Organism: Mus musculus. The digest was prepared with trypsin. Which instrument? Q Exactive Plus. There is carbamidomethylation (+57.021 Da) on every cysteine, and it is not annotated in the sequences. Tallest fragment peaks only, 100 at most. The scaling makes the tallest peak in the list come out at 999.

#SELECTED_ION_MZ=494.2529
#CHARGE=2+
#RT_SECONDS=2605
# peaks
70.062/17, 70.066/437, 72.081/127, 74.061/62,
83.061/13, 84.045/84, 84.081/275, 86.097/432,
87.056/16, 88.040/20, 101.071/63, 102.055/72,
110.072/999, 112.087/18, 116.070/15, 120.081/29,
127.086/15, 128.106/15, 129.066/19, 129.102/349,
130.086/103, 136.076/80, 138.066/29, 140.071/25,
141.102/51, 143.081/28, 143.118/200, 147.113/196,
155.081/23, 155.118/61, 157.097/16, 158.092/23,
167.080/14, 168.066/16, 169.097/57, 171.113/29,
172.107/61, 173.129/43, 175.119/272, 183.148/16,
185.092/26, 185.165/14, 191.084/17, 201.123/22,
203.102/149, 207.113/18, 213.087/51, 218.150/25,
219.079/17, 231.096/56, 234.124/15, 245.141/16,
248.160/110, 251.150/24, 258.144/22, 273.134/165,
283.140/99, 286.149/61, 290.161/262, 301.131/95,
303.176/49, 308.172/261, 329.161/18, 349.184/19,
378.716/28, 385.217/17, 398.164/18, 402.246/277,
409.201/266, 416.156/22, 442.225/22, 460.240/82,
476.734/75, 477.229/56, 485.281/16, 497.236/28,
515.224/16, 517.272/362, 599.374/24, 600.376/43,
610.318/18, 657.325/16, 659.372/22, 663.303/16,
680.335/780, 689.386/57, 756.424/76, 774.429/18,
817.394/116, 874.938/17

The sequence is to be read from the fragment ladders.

A neutral mass of 986.491 Da follows from the precursor at m/z 494.2529 with charge 2+.

The y-ion series, read from the C-terminus, with a start of 19.018 (water plus a proton):
y1 175.119: +156.101 = R
y2 303.176: +128.057 = Q
y3 402.246: +99.070 = V
y4 517.272: +115.026 = D
y5 680.335: +163.063 = Y
y6 817.394: +137.059 = H
Delta mass, final y ion to intact peptide (MH+): 170.10 = a mass that would fit A + V, or G + L/I

b series (read from the N-terminus; start 1.007, a proton):
b2 171.113: +170.106 = a mass that would fit A + V, or G + L/I
b3 308.172: +137.059 = H

Partial sequence: <170.106>HYDVQR.

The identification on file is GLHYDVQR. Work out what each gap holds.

170.106 Da is GL, whose residues add up to 170.106.
Peptide mass: 986.493 Da (calculated).

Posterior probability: 0.99
What each peak is: 72.081 is Imm-V | 84.045 is Imm-Q-NH3 | 86.097 is Imm-L/I | 88.040 is Imm-D | 101.071 is Imm-Q | 110.072 is Imm-H | 112.087 is Imm-R-NH3 | 136.076 is Imm-Y | 143.118 is a2 | 158.092 is y1-NH3 | 171.113 is b2 | 175.119 is y1 | 251.150 is int. LH | 273.134 is int. HY-CO | 286.149 is y2-NH3 | 290.161 is b3-H2O | 301.131 is int. HY | 303.176 is y2 | 308.172 is b3 | 385.217 is y3-NH3 | 402.246 is y3 | 409.201 is y6(2+) | 416.156 is int. HYD | 515.224 is int. HYDV | 517.272 is y4 | 663.303 is y5-NH3 | 680.335 is y5 | 817.394 is y6